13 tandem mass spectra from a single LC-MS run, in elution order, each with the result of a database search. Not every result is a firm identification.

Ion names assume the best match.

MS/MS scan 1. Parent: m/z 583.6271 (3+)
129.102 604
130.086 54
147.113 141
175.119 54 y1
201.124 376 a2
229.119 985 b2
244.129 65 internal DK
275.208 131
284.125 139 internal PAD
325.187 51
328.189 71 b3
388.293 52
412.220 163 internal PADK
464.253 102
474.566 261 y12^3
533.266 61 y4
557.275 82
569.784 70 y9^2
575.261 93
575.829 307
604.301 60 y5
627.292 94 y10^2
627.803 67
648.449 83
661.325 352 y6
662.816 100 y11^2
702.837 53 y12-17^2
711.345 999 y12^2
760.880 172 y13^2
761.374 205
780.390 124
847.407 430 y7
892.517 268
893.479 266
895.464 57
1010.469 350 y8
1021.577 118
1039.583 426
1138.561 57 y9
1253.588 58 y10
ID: VEVPADKYWGAQTER 0.99
Calculated mass: 1747.8529 Da
Protein match: Fumarate hydratase class II (fumC, F0RAG1)
Position in protein: 13-27
Organism: Cellulophaga lytica
Observed mass: 1747.859 Da
Probably mixed in: KFEDFLIKK, 2+, precursor 584.34. Ions: y1 147.11, y2 275.21, y3 388.29, b6 780.39, y7 892.52, b7 893.48, b8 1021.58, y8 1039.58

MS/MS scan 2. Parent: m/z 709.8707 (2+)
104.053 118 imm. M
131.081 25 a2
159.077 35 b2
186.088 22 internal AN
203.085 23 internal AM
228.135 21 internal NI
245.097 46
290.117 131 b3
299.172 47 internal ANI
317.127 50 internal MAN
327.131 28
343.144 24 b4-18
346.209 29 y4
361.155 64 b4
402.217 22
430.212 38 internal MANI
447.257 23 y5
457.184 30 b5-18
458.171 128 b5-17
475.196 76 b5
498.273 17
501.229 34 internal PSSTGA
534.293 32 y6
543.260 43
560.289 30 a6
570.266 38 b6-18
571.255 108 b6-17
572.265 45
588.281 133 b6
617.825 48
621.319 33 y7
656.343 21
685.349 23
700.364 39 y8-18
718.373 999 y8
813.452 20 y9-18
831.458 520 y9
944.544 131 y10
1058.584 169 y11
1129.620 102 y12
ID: SAMANIIPSSTGAAK 0.99
Calculated mass: 1417.7235 Da
Protein match: Glyceraldehyde-3-phosphate dehydrogenase (Celly_2598, F0R9S0)
Position in protein: 200-214
Organism: Cellulophaga lytica
Observed mass: 1417.727 Da

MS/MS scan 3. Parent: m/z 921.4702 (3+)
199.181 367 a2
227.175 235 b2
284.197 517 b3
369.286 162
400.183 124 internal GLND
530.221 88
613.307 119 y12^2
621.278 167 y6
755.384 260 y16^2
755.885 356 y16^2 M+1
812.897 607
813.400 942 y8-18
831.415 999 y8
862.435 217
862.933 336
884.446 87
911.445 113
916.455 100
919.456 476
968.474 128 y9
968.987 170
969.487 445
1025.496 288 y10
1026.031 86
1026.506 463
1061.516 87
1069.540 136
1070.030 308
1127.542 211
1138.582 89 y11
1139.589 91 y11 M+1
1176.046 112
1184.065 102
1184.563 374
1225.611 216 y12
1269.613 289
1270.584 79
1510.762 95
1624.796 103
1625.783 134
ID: ILGLNDSNVNVNGGAVSLGHPLGC[+71.0371]SGAR 0.90
Protein match: acetyl-CoA C-acetyltransferase (Celly_2417, F0RHG8)
Position in protein: 328-355
Organism: Cellulophaga lytica
Observed mass: 2761.389 Da

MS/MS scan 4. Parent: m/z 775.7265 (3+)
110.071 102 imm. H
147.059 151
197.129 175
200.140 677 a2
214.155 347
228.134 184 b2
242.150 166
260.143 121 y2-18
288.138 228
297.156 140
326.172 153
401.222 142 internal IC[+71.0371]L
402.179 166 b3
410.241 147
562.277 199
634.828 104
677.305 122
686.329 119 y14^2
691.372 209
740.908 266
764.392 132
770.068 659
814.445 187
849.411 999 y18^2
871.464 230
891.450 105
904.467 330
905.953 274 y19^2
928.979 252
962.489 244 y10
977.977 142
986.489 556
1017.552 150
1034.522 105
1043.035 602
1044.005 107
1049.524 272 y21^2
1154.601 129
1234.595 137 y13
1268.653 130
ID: NIC[+71.0371]LIPASAHGTNPASAVMAGMK 0.90
Protein match: Glycine dehydrogenase (decarboxylating) (gcvP, F0RED0)
Position in protein: 589-611
Organism: Cellulophaga lytica
Observed mass: 2324.158 Da

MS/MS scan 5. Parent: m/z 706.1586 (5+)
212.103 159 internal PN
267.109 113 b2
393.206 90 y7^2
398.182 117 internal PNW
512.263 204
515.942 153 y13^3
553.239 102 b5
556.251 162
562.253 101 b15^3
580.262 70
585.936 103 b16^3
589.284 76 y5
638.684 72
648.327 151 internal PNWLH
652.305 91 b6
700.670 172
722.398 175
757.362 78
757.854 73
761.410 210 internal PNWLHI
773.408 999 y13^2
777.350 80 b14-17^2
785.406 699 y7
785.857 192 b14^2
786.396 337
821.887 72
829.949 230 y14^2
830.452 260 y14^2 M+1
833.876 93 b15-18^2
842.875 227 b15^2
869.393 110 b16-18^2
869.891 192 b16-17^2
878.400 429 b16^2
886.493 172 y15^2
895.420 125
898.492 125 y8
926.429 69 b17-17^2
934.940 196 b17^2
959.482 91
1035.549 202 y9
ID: EHATNVGTMFRDPNNALLPNWLHIPVGYHGR 0.90
Calculated mass: 3525.7477 Da
Protein match: fumarylacetoacetase (Celly_2655, F0R9X7)
Position in protein: 141-171
Organism: Cellulophaga lytica
Observed mass: 3525.757 Da

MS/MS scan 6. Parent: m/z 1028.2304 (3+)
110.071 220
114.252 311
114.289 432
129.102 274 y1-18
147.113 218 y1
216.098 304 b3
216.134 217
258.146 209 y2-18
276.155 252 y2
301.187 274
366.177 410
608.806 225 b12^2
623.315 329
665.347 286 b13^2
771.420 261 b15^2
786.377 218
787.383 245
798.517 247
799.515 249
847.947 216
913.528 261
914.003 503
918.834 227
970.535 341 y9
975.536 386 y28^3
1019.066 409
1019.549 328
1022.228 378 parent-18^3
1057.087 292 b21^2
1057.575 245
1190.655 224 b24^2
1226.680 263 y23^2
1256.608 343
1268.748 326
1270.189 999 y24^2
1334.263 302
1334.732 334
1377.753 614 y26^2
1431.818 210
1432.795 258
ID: SAGLSKSDIDEIILVGGSTRIPAVQEAVEK 0.90
Calculated mass: 3081.6558 Da
Protein match: Chaperone protein DnaK (dnaK, F0RAD4)
Position in protein: 320-349
Organism: Cellulophaga lytica
Observed mass: 3081.669 Da

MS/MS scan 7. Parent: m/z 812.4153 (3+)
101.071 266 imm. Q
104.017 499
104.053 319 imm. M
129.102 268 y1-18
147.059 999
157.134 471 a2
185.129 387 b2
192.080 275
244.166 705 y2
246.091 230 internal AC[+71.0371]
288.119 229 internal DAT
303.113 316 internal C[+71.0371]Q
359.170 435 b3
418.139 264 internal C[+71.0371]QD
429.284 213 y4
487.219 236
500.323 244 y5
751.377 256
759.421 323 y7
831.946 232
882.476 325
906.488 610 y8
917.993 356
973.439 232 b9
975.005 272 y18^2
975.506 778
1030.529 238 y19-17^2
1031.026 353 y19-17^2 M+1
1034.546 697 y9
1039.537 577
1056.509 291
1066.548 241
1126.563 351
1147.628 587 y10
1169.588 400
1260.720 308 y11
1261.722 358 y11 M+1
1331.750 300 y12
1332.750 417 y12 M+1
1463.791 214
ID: IAC[+71.0371]QDATAQMALLQFMQAGKPK 0.90
Protein match: Aconitate hydratase A (Celly_0466, F0R9H9)
Position in protein: 64-85
Organism: Cellulophaga lytica
Observed mass: 2434.224 Da

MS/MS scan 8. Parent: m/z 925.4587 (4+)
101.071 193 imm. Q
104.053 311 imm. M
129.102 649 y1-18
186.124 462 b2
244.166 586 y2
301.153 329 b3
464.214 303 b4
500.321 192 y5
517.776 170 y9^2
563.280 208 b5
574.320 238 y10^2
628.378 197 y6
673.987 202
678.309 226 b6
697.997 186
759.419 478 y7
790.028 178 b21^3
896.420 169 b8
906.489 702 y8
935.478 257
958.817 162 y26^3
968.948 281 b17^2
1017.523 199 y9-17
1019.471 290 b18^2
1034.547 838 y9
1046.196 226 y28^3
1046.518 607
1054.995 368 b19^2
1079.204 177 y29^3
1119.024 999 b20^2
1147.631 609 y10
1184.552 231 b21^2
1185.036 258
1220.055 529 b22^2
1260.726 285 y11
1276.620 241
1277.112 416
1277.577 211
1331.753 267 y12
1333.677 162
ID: GKDYVDFAPDRIAC[+71.0371]QDATAQMALLQFMQAGKPK 0.90
Protein match: Aconitate hydratase A (Celly_0466, F0R9H9)
Position in protein: 53-85
Organism: Cellulophaga lytica
Observed mass: 3697.806 Da

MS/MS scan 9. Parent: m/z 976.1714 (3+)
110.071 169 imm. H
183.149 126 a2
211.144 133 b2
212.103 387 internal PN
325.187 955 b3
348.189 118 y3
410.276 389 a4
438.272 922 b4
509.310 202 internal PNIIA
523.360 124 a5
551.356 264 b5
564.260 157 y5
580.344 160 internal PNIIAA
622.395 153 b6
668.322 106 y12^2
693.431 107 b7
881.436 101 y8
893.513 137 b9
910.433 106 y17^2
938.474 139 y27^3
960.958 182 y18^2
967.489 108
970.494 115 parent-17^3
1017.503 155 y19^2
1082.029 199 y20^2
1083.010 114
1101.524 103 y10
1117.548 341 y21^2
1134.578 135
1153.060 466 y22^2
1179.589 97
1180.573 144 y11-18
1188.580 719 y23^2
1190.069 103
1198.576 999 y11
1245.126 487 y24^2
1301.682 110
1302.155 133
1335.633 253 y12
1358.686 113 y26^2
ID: IPNIIAAAEITNADAIHPGYGFLSENSK 0.99
Calculated mass: 2925.4872 Da
Protein match: Biotin carboxylase (Celly_1266, F0RGR5)
Position in protein: 63-90
Organism: Cellulophaga lytica
Observed mass: 2925.492 Da

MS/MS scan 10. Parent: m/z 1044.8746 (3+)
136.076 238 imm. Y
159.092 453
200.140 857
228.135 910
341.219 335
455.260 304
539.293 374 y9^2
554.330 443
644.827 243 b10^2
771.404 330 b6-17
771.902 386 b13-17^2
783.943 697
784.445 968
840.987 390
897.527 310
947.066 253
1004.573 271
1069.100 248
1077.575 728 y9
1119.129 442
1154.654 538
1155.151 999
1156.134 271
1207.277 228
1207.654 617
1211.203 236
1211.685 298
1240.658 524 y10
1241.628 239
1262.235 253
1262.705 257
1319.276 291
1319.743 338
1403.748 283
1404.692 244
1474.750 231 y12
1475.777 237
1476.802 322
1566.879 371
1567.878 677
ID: YNQLLRIEEELGTVAYYPQMDAFKIK 0.60
Observed mass: 3131.602 Da
Probably mixed in: NILNVSAANNNVEWNTIATQDVLLPAGHTINKAELLFR, 4+, precursor 1044.31. Ions: b2 228.14, b3 341.22, b4 455.26, b5 554.33, y14 1566.88

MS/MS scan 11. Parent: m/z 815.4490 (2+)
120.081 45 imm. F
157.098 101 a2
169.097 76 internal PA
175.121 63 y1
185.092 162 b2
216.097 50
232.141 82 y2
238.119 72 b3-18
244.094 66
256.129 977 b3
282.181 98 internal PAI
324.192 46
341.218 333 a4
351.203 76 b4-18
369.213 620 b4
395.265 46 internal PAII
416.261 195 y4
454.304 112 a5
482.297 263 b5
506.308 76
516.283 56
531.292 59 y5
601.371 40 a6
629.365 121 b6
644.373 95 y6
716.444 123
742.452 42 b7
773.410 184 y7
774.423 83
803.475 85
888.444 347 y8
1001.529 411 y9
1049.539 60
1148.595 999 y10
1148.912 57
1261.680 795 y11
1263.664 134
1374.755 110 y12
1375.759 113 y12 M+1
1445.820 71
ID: SPAIIFIDEIDAIGR 0.99
Calculated mass: 1628.8774 Da
Protein match: ATP-dependent zinc metalloprotease FtsH (ftsH, F0RAL5)
Position in protein: 288-302
Organism: Cellulophaga lytica
Observed mass: 1628.883 Da

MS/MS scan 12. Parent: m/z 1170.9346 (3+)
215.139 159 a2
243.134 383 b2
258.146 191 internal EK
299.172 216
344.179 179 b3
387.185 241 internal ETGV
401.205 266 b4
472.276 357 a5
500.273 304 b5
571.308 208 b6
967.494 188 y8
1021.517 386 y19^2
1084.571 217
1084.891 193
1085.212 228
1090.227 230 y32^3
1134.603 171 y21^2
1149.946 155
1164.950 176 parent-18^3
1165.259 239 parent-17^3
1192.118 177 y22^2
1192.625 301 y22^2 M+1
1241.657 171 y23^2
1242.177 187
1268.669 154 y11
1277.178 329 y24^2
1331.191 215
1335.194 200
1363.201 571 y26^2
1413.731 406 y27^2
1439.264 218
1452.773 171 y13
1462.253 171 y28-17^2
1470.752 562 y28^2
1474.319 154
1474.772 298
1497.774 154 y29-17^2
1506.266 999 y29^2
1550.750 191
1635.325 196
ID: IETGVANTGDAVDIIGM(+15.99)GAEKLASTITGVEMFRK 0.90
Calculated mass: 3509.7746 Da
Protein match: Elongation factor Tu (tuf, F0RA37)
Position in protein: 232-265
Organism: Cellulophaga lytica
Observed mass: 3509.782 Da

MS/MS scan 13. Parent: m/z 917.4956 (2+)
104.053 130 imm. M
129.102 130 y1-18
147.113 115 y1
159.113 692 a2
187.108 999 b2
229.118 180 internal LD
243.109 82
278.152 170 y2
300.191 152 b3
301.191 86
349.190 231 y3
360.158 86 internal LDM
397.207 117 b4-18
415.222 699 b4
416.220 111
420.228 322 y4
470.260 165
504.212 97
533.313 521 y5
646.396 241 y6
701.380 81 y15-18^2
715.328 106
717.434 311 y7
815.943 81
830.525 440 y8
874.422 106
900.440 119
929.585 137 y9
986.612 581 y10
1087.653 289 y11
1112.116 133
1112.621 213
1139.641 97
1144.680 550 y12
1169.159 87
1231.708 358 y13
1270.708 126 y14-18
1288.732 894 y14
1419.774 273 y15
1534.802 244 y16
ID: SVLDMGSGTGVLAILAAMK 0.99
Calculated mass: 1832.9740 Da
Protein match: Ribosomal protein L11 methyltransferase (prmA, F0RGF5)
Position in protein: 146-164
Organism: Cellulophaga lytica
Observed mass: 1832.977 Da

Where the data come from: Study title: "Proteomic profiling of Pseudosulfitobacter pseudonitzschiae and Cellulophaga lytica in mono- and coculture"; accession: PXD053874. Organisms in this study: Cellulophaga lytica and Pseudosulfitobacter pseudonitzschiae. Sample details: material: cells from agar colonies; medium: RMAR agar (1.2% agar). Digestion protease: trypsin. How were the spectra acquired? On Orbitrap Exploris 480, using HCD.